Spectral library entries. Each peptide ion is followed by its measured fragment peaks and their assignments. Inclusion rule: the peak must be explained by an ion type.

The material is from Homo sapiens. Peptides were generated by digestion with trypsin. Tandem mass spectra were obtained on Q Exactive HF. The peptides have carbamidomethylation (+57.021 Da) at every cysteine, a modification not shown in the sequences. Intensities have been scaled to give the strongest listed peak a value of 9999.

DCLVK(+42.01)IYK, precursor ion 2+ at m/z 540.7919
84.081/3614 = imm. K-NH3
86.097/9999 = imm. L/I
88.040/1997 = a1+
126.092/4543 = imm. K(ac)-NH3
129.102/1717 = y1-H2O+
130.086/2423 = y1-NH3+
136.076/1321 = imm. Y
147.113/2850 = y1+
248.069/1889 = a2+
276.064/5491 = b2+
310.175/4882 = y2+
383.265/5847 = internal-LVK(+42.01)
423.257/2347 = y3+
593.363/4714 = y4+
692.434/5338 = y5+
805.518/3499 = y6+
Probability: 0.99